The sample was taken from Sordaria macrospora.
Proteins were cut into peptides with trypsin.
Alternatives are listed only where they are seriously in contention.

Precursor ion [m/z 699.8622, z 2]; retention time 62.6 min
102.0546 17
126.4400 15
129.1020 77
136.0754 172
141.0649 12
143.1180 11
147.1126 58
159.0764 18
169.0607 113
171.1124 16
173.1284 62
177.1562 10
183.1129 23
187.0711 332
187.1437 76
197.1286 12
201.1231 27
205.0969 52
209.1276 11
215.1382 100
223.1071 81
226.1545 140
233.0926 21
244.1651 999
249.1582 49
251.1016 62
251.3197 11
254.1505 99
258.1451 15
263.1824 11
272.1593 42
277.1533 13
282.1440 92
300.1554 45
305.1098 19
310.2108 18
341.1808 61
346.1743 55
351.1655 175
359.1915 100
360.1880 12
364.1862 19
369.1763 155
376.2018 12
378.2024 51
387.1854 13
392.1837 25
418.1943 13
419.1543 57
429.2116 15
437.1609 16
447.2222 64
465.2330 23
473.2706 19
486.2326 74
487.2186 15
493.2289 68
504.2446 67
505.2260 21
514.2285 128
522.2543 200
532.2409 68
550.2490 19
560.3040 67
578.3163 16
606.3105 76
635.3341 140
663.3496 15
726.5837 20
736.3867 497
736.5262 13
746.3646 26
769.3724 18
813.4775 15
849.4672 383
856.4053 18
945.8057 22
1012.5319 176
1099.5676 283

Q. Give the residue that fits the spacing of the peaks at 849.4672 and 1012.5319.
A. For a gap of 163.0647, the match is tyrosine (Y), with residue mass 163.0633.

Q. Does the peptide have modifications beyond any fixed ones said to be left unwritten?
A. None to report.

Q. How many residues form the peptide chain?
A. Its length is 12 residues.

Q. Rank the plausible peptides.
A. EGLSYITIYDPK
Match confidence: 99%

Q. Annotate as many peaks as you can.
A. y2 244.1651, y6 736.3867, y7 849.4672, b2 187.0711, y9 1099.5676, y4 522.2543, y8 1012.5319, Imm-Y 136.0754, b4-H2O 369.1763, y5 635.3341, y2-H2O 226.1545, b2-H2O 169.0607, internal IT 215.1382, y3 359.1915, b3-H2O 282.1440, internal SY-CO 223.1071, y1-H2O 129.1020, internal IT-CO 187.1437, internal TIYD 493.2289, b5-H2O 532.2409, y4-H2O 504.2446, internal SY 251.1016, internal LS-CO 173.1284, y3-H2O 341.1808, y1 147.1126, internal LSY-H2O 346.1743, internal YIT 378.2024, internal YI-CO 249.1582, b3 300.1554, a3 272.1593, internal LS 201.1231, b7-H2O 746.3646, internal IYD 392.1837, internal LS-H2O 183.1129, internal SYIT 465.2330, internal SY-H2O 233.0926, y4-NH3 505.2260, b5 550.2490, internal LSY 364.1862, a2 159.0764, a1 102.0546, internal GL 171.1124, internal GLS 258.1451, b4 387.1854, internal YI 277.1533, internal YIT-H2O 360.1880, internal IT-H2O 197.1286, internal GL-CO 143.1180